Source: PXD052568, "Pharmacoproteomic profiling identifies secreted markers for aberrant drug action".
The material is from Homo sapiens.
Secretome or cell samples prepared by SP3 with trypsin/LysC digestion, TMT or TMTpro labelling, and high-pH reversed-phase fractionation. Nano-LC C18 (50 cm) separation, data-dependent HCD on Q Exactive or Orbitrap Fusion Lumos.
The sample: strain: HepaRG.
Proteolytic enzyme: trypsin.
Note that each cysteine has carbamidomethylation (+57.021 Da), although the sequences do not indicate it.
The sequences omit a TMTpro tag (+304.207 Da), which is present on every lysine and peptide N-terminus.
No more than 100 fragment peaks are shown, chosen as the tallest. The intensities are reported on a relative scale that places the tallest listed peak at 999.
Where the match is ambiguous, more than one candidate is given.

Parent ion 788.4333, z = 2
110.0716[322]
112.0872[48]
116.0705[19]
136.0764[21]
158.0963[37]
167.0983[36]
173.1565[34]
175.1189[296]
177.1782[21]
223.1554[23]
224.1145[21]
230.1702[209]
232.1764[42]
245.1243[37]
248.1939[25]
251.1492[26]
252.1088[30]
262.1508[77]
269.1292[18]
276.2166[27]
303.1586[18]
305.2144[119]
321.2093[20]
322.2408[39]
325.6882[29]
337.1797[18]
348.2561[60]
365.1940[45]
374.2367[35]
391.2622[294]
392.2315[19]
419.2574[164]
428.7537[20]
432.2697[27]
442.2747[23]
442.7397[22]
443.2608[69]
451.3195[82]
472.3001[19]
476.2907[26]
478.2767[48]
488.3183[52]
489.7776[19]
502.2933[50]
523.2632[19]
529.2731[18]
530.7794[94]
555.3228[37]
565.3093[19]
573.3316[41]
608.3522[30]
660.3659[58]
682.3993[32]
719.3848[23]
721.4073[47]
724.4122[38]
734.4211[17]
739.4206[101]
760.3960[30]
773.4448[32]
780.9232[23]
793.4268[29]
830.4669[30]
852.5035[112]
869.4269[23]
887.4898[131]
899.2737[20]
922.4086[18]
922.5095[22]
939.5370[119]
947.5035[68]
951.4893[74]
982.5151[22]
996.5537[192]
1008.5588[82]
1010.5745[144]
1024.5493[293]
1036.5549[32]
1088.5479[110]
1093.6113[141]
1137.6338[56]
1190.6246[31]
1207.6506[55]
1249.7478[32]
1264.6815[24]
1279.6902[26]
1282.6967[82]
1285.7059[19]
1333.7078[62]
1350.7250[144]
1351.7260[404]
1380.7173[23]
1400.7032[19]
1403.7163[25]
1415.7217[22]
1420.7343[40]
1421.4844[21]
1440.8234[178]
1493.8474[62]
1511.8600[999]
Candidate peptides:
1. NM(+15.99)ASLGGHIISR (very high, 99%)
Mods: oxidation on M2; Molecular formula: C60[13C]7H115N19[15N]2O20S; Calculated mass: 1574.8524 Da; Precursor error: -0.2 ppm; Bonds covered: 10 of 11; Organism: Homo sapiens; Neutral mass: 1574.852 Da; Order not shown by the fragments: none
Marked peaks: imm H (110.0716) | y1 (175.1189) | a1 (391.2622) | b8-CH4SO (1024.5493) | b1 (419.2574) | y10 (1010.5745) | y11-CH4SO (1093.6113) | b7-CH4SO (887.4898) | y9 (939.5370) | cleaved tag (305.2144) | y8 (852.5035) | b8 (1088.5479) | y7 (739.4206) | y2 (262.1508) | b7 (951.4893) | b4-CH4SO (660.3659) | b9-CH4SO (1137.6338) | y4 (488.3183) | b2-CH4SO (502.2933) | imm R-NH3 (112.0872) | y7-H2O (721.4073) | int(LGGH) (365.1940) | b3-CH4SO (573.3316) | y2-NH3 (245.1243) | y6 (682.3993) | b5-CH4SO (773.4448) | int(GGH) (252.1088) | y5-NH3 (608.3522) | b6-CH4SO (830.4669) | y9-NH3 (922.5095)